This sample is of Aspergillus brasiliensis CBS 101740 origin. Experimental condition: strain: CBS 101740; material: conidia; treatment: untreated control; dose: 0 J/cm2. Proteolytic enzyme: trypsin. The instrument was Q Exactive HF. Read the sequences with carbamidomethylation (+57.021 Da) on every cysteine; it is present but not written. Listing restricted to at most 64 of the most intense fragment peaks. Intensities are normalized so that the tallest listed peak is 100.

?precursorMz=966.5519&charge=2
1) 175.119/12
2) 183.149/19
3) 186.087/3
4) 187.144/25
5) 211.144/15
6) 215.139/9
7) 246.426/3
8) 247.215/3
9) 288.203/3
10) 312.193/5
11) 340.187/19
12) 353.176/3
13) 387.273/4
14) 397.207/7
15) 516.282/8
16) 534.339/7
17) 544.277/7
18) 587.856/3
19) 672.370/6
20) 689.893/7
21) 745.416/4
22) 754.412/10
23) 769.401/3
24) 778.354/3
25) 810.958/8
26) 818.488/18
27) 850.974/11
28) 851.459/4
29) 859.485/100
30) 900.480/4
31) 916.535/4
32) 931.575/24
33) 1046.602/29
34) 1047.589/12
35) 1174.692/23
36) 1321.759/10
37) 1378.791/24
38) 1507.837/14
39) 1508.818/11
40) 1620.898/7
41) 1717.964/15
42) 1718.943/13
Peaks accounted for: y15++ (859.49) | y9 (1046.60) | a2 (187.14) | y12 (1378.79) | y8 (931.58) | y10 (1174.69) | internal PLE (340.19) | internal LP-CO (183.15) | y7 (818.49) | internal LP (211.14) | y15 (1717.96) | y13 (1507.84) | y1 (175.12) | y15-NH3++ (850.97) | y13++ (754.41) | y11 (1321.76) | b2 (215.14) | y14++ (810.96) | y14 (1620.90) | internal PLEG (397.21) | y12++ (689.89) | y4 (534.34) | internal PLEGF (544.28) | internal PLEGFK (672.37) | b3 (312.19) | y3 (387.27) | y13-H2O++ (745.42) | y2 (288.20) | y10++ (587.86)
Likeliest peptide: TLPLEGFKDLGNIFVLR
Posterior probability: 99%
Theoretical neutral mass: 1931.0880 Da | Precursor error: +0.6 ppm | Intensity explained: 86% | Bonds covered: 13 of 16 | Source protein: Rieske domain-containing protein (ASPBRDRAFT_200894, A0A1L9U4J5) | Location: 238-254 | Observed mass: 1931.089 Da | Residues the ladder does not order: T1-L2, G11-I13